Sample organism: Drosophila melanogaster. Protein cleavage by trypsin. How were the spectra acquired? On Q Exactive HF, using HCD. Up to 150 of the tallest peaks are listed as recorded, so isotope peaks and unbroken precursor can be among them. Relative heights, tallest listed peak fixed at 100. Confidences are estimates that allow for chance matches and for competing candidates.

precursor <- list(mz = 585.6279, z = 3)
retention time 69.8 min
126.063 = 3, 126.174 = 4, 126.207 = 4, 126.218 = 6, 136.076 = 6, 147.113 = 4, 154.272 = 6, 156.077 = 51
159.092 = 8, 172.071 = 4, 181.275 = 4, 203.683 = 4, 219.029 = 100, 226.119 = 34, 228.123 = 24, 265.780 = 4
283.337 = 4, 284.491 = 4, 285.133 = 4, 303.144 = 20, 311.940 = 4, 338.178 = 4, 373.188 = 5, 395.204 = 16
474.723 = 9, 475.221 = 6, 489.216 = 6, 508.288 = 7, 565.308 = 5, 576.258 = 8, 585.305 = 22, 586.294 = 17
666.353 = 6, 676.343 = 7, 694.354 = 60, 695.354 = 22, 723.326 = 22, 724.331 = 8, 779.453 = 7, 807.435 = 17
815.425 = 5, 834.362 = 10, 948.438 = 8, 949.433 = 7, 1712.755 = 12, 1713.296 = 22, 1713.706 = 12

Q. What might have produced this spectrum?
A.
#1 LSHGLGEIPQFSWFH (99%)

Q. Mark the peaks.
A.
694.354  b7
156.077  y1
226.119  int PQ
723.326  y5
695.354  b7 M+1
303.144  y2
807.435  b8
395.204  b4
834.362  y6-NH3
474.723  y7²⁺
576.258  y4
948.438  y7
724.331  y5 M+1
159.092  immonium W
676.343  b7-H2O
949.433  y7 M+1
508.288  b5
666.353  a7
475.221  y7²⁺ M+1
565.308  b6
373.188  int PQF
285.133  y2-H2O
338.178  b3

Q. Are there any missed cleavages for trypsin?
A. There are none.